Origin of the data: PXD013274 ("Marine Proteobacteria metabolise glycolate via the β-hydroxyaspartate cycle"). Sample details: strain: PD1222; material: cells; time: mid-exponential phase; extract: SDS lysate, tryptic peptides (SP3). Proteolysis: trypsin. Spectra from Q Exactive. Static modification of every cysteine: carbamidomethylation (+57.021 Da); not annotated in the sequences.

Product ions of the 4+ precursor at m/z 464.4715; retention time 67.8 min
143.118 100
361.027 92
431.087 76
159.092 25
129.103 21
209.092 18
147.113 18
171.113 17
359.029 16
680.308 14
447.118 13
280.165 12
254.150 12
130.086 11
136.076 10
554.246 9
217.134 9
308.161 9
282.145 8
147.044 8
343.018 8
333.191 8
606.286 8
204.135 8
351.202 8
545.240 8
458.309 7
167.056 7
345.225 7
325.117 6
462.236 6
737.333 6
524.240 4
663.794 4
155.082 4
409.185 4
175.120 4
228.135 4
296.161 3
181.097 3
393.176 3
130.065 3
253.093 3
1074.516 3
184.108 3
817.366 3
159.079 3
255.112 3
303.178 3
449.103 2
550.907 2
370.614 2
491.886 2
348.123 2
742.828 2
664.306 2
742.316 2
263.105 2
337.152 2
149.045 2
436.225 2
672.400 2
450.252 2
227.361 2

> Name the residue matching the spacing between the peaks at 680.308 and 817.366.
The two peaks differ by 137.058; this matches histidine (H), residue mass 137.059.

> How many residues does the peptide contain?
16 residues in total.

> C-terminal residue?
K, that is, lysine.

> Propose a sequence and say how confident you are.
GINPFDHGSLHTDMWK
Estimated probability: 0.99
Could also be: none found

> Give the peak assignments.
129.103 -> y1-18, 130.086 -> y1-17, 143.118 -> a2, 147.113 -> y1, 159.092 -> W immonium, 171.113 -> b2, 333.191 -> y2, 348.123 -> TDM internal, 409.185 -> y6(2+), 491.886 -> y12(3+), 524.240 -> y13(3+), 606.286 -> y10(2+), 663.794 -> y11(2+), 680.308 -> y5, 737.333 -> y12(2+), 817.366 -> y6, 1074.516 -> y9